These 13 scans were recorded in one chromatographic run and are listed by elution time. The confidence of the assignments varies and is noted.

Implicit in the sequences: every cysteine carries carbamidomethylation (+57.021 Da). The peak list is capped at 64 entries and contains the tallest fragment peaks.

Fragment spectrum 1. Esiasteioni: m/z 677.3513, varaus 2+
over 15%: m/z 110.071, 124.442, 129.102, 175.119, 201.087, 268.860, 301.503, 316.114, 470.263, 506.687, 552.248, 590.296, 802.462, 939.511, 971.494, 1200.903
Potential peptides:
- AEDVHKSFGHVK (90%)
Order not shown by the fragments: A1-E2, K6-K12
Marked peaks: y1-H2O = 129.102, b3 = 316.114, immonium H = 110.071, y7 = 802.462, y8++ = 470.263, y8 = 939.511, b5 = 552.248, b2 = 201.087

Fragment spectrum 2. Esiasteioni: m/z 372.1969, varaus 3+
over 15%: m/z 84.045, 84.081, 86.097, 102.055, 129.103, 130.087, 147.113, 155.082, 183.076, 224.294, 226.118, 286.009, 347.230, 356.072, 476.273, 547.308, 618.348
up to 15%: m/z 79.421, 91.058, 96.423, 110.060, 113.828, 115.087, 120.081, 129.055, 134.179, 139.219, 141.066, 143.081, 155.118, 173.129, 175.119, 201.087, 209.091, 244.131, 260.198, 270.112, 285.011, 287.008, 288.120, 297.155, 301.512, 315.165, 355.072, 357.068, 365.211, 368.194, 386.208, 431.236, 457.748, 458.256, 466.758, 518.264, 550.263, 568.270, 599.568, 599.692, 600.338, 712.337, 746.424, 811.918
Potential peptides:
- AADGVPGEASLK (70%)
Marked peaks: y1-H2O = 129.103, immonium K-NH3 = 84.081, y1 = 147.113, immonium L/I = 86.097, immonium E-H2O = 84.045, y1-NH3 = 130.087, y3 = 347.230, y5 = 547.308, immonium E = 102.055, b7 = 568.270, a2 = 115.087, b7-H2O = 550.263, y2 = 260.198, b2 = 143.081, internal-EAS = 288.120

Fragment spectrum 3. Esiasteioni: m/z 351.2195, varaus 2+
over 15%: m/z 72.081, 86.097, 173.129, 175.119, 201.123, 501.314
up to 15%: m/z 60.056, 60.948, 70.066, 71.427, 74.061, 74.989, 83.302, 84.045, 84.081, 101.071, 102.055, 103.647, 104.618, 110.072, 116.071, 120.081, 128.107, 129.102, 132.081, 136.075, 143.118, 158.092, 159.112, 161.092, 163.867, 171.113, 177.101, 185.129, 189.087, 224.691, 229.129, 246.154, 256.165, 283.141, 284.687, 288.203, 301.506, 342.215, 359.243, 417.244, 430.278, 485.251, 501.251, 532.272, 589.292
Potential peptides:
- TVAALAR (85%)
Order not shown by the fragments: T1-V2
Marked peaks: a2 = 173.129, immonium L/I = 86.097, y5 = 501.314, y1 = 175.119, immonium V = 72.081, b2 = 201.123, y4 = 430.278, a1 = 74.061, y2-NH3 = 229.129, internal-AAL = 256.165, internal-VA-CO = 143.118, y1-NH3 = 158.092, internal-VA = 171.113, y3 = 359.243, precursor-H2O++ = 342.215, internal-AL = 185.129, y2 = 246.154

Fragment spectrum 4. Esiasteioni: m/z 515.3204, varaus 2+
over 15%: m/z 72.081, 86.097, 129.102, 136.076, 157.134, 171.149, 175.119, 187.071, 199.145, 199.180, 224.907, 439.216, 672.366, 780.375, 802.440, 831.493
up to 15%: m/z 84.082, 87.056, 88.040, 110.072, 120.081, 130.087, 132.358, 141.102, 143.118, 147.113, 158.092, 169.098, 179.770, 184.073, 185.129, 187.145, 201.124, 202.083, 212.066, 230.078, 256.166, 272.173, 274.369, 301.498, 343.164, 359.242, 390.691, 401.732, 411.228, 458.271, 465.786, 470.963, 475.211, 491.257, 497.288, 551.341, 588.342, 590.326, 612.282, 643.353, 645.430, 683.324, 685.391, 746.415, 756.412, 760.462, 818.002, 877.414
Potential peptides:
- VVADGTLKVK (80%)
Marked peaks: a2 = 171.149, immonium L/I = 86.097, immonium V = 72.081, y8 = 831.493, b2 = 199.145, y1-H2O = 129.102, immonium K-NH3 = 84.082, y6 = 645.430, y1 = 147.113, immonium D = 88.040, y7 = 760.462, y1-NH3 = 130.087, y9++ = 465.786, internal-VADG = 343.164

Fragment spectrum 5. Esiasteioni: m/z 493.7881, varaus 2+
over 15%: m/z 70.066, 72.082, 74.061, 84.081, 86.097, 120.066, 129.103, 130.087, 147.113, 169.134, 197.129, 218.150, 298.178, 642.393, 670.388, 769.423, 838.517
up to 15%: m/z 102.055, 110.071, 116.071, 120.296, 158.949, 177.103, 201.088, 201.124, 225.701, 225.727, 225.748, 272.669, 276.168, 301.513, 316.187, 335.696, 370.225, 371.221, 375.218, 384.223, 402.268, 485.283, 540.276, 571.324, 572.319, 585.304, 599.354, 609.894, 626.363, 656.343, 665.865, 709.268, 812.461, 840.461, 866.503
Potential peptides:
- EALRDALAK (75%)
Marked peaks: y1-H2O = 129.103, immonium K-NH3 = 84.081, y1 = 147.113, y1-NH3 = 130.087, immonium L/I = 86.097, y2 = 218.150, b7 = 769.423, b8 = 840.461, a8 = 812.461, y2-NH3 = 201.124, a1 = 102.055, b6 = 656.343, b5 = 585.304, y4 = 402.268, b2 = 201.088

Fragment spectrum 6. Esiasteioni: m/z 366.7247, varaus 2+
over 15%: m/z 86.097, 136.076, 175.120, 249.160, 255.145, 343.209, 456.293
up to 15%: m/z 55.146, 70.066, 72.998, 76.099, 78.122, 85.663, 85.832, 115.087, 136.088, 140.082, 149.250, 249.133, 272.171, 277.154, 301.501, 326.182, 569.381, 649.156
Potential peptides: no confident match

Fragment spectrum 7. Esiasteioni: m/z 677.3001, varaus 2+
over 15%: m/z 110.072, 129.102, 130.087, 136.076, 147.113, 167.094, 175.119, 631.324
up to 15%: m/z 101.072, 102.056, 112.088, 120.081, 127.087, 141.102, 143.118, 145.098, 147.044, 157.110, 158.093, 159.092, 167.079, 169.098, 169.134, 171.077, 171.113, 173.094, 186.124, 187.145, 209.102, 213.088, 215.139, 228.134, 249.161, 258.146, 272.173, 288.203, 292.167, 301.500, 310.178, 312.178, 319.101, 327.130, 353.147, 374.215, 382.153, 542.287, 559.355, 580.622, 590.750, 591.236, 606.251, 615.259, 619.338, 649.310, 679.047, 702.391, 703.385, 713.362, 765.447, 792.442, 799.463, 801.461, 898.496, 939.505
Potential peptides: unidentified

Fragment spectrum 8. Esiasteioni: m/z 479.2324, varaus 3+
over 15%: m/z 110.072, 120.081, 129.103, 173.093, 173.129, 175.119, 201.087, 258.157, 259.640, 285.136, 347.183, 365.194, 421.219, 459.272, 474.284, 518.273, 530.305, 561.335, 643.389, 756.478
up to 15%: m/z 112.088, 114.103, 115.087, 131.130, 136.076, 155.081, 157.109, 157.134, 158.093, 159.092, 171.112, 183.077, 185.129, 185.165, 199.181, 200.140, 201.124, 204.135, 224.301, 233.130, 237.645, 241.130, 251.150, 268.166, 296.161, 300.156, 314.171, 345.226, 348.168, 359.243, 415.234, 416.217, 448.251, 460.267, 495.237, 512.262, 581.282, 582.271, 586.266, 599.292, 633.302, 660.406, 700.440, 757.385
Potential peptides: no confident match
Seems to contain ions of: EAILANAVR (2+, m/z 478.78): y1 = 175.119, b2 = 201.087, b3 = 314.171, y3 = 345.226, y5 = 530.305, y6 = 643.389, y7 = 756.478

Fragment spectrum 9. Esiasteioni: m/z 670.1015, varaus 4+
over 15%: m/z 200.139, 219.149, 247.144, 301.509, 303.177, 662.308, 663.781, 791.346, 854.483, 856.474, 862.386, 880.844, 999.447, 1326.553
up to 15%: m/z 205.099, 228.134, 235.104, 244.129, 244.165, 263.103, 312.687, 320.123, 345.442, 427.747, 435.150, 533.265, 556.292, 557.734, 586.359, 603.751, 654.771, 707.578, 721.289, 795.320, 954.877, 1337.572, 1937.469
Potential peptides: no confident match

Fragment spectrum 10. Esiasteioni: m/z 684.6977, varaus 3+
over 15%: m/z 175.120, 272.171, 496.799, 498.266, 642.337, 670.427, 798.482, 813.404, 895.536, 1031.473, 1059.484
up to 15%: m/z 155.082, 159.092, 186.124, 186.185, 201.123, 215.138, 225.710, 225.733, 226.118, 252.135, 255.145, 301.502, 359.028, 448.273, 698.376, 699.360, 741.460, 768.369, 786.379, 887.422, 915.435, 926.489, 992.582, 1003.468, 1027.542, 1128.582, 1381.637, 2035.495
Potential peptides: none found

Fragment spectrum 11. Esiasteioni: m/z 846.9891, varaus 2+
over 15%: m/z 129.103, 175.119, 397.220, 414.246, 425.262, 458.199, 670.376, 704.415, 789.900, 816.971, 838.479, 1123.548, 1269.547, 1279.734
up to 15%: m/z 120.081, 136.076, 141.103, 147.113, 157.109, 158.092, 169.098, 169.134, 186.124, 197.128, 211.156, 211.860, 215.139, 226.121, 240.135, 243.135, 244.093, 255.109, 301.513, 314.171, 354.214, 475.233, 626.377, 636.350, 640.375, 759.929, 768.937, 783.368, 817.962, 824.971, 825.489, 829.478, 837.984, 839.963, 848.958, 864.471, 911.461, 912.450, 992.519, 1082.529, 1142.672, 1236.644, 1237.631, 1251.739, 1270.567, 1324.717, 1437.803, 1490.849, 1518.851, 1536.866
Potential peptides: unidentified

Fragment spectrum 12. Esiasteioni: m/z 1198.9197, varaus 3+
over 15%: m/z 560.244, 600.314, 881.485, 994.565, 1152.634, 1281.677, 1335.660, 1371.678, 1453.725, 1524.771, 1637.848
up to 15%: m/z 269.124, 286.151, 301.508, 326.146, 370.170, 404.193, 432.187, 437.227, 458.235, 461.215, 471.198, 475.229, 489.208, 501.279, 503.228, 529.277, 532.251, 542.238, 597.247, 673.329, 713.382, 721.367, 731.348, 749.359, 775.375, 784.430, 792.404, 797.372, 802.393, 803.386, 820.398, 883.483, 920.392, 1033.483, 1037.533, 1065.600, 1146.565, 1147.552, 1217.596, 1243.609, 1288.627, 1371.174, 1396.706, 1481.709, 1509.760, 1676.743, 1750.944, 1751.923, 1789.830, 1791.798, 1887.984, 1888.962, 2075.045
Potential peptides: no peptide assigned

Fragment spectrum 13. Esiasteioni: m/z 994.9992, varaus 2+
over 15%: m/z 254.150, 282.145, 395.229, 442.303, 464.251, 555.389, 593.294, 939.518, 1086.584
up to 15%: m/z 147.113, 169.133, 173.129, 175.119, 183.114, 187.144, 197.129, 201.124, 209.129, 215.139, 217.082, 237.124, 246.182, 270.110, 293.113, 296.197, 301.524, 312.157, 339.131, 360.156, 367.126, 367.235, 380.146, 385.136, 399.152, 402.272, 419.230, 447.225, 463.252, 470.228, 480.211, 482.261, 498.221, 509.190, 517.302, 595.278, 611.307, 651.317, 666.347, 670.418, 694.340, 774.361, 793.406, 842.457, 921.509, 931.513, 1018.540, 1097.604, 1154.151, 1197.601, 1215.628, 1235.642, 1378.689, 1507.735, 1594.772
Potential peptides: not identified

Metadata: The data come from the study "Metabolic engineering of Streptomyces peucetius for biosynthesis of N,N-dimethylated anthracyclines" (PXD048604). The material is from Streptomyces peucetius subsp. caesius. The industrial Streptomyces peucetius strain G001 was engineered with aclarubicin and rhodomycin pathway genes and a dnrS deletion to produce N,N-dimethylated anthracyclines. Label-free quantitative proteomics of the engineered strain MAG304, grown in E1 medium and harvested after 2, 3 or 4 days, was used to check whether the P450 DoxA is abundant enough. Digestion: trypsin. Recorded with HCD fragmentation (instrument: Q Exactive HF).